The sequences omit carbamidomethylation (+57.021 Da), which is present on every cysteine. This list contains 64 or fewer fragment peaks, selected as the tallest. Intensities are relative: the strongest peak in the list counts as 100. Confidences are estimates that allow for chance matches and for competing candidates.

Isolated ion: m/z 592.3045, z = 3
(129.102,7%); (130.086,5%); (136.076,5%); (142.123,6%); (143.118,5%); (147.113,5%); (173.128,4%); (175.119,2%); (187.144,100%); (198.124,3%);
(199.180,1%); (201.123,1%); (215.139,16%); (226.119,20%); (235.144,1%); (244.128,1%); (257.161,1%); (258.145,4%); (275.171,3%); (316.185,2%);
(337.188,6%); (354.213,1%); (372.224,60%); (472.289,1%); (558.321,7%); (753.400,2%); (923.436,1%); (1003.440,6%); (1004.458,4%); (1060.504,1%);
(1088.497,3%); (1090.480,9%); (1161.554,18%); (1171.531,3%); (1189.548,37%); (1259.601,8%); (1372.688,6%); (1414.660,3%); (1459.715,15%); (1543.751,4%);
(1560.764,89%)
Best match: TITSLWRDEDSVPQK, probability 99%
Mods: none
Mass error: +1.1 ppm
Share of listed intensity explained: 76%
Cleavages seen: 8 of 14
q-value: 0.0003
From protein: methylmalonate-semialdehyde dehydrogenase (CoA acylating) (NEMVEDRAFT_v1g177644, A7RGP1)
Measured neutral mass: 1773.892 Da
Fragment matches: 129.102 [y1-H2O], 130.086 [y1-NH3], 147.113 [y1], 173.128 [int(SL-CO)], 187.144 [a2], 198.124 [int(PQ-CO)], 201.123 [int(SL)], 215.139 [b2], 226.119 [int(PQ)], 257.161 [y2-H2O], 258.145 [y2-NH3], 275.171 [y2], 316.185 [b3], 354.213 [y3-H2O], 372.224 [y3], 558.321 [y5], 1259.601 [y10], 1372.688 [y11], 1459.715 [y12], 1543.751 [y13-NH3], 1560.764 [y13]

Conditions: Biological source: Nematostella vectensis. Enzymatic digestion was performed using trypsin. The peptides were measured on Q Exactive. Charge deconvolution was applied to those fragments whose charge was readable.